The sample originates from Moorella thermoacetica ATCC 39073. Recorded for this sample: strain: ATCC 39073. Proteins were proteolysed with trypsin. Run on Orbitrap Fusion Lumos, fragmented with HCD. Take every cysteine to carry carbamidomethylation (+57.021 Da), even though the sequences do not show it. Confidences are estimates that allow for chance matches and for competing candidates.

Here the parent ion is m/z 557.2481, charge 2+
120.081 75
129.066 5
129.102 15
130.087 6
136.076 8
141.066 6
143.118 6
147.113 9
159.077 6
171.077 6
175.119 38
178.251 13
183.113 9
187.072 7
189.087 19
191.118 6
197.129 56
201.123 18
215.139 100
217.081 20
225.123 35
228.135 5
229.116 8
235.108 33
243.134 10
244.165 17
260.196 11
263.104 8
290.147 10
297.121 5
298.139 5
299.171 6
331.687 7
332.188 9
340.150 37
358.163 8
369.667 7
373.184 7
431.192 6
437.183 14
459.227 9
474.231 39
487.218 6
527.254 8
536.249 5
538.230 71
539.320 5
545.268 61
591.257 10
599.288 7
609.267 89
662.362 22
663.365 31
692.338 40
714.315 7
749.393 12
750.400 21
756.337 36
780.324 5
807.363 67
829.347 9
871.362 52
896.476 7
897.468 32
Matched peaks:
175.119 y1
290.147 y2
437.183 y3
538.230 y4
609.267 y5
756.337 y6
871.362 y7
243.134 b2
358.163 b3
373.184 y3-CH4SO
474.231 y4-CH4SO
545.268 y5-CH4SO
591.257 y5-H2O
692.338 y6-CH4SO
369.667 y6-H2O++
807.363 y7-CH4SO
225.123 b2-H2O
340.150 b3-H2O
487.218 b4-H2O
215.139 a2
201.123 internal-LD-CO
229.116 internal-LD
235.108 internal-DF-CO
263.104 internal-DF
120.081 F immonium
Candidates, best first:
1. ELDFATM[Oxidation]DR (99%)
Formula: C46H72N12O18S; Theoretical neutral mass: 1112.4808 Da; Precursor mass error: +0.7 ppm; Explained intensity: 66%; Cleavages seen: 7 of 8; Order taken from the database: E1-L2